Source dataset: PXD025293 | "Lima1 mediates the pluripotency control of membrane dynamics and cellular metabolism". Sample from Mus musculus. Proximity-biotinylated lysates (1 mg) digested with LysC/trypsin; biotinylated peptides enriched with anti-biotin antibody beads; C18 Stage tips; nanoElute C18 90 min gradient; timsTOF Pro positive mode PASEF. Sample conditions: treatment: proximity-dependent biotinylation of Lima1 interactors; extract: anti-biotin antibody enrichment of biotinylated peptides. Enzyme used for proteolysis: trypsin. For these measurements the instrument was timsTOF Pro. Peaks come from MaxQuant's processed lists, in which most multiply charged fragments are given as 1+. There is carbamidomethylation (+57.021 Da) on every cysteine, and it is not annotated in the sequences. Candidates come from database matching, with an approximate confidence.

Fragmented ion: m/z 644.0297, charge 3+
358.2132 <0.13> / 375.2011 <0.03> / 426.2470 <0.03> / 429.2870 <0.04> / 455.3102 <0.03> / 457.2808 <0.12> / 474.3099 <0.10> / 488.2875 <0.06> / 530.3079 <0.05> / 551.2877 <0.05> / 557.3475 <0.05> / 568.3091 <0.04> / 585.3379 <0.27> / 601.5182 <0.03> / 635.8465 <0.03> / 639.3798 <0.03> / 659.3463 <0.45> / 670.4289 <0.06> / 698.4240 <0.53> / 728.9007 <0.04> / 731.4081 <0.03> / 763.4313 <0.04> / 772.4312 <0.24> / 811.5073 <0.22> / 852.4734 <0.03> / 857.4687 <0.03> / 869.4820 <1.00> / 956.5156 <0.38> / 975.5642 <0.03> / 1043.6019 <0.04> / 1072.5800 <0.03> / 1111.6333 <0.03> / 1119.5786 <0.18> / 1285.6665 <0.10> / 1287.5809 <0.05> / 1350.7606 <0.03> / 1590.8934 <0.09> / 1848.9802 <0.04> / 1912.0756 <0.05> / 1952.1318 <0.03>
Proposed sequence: PLFVQLLYSPIENIQR [secure]
Molecular formula: C91H144N22O24
Share of listed intensity explained: 81%
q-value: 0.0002
Species: Mus musculus
Order not shown by the fragments: P1-F3, N13-R16
Peak labels: 358.2132 (b3), 375.2011 (internal FVQ), 429.2870 (a4), 457.2808 (b4), 488.2875 (internal LFVQ), 530.3079 (y4), 551.2877 (y9-H2O++), 557.3475 (a5), 568.3091 (b5-NH3), 585.3379 (b5), 659.3463 (y5), 670.4289 (a6), 698.4240 (b6), 772.4312 (y6), 811.5073 (b7), 869.4820 (y7), 956.5156 (y8), 1119.5786 (y9)